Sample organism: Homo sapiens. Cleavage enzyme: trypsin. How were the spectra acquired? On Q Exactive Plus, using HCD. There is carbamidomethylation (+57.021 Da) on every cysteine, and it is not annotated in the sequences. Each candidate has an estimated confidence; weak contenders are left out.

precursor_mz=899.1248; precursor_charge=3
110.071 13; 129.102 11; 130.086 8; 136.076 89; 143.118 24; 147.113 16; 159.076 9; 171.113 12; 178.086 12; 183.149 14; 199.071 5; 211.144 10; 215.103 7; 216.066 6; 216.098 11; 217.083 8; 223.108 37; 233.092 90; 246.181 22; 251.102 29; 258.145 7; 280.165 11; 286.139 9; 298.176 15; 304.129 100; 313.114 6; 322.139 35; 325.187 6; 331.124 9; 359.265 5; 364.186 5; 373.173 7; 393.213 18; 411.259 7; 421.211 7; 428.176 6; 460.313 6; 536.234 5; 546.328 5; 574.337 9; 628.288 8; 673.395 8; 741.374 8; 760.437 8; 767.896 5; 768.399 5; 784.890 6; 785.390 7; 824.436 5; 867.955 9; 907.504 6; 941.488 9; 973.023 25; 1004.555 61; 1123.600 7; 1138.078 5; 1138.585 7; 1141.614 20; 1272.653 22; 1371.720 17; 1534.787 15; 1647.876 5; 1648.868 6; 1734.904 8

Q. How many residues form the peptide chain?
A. Number of residues: 23.

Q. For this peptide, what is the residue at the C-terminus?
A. Lysine, i.e. K.

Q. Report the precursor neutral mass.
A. The m/z less the proton mass (1.00728), all multiplied by 3, is 2694.353 Da.

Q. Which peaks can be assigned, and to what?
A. 304.13 = b3-H2O, 233.09 = b2-H2O, 136.08 = imm. Y, 1004.56 = y8, 223.11 = a2, 322.14 = b3, 251.10 = b2, 973.02 = y16^2, 143.12 = AV-CO internal, 246.18 = y2, 1272.65 = y10, 1141.61 = y9, 393.21 = a4, 1371.72 = y11, 147.11 = y1, 298.18 = PLS internal, 1534.79 = y12, 183.15 = PL-CO internal, 110.07 = imm. H, 171.11 = AV internal, 129.10 = y1-H2O, 216.10 = TN internal, 280.17 = PLS-H2O internal, 211.14 = PL internal, 286.14 = AVD internal, 331.12 = DTN internal, 159.08 = SA internal, 867.96 = y14^2, 673.40 = PLSLYV internal, 760.44 = y6, 130.09 = y1-NH3, 217.08 = DT internal, 1734.90 = y14, 258.15 = SAV internal, 1123.60 = y9-H2O, 1138.59 = y19^2 iso1, 373.17 = SAVD internal, 411.26 = PLSL internal, 421.21 = b4, 215.10 = VD internal, 460.31 = y4, 428.18 = DTNP internal, 907.50 = y7, 313.11 = DTN-H2O internal, 1648.87 = y13 iso1, 325.19 = NPL internal, 359.27 = y3, 1647.88 = y13, 824.44 = y13^2, 199.07 = DT-H2O internal, 768.40 = y12^2 iso1, 364.19 = SLY internal, 1138.08 = y19^2, 536.23 = b5, 767.90 = y12^2

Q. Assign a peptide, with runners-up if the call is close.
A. YSAVDTNPLSLYVMHPFWNTIVK
P(correct): 99%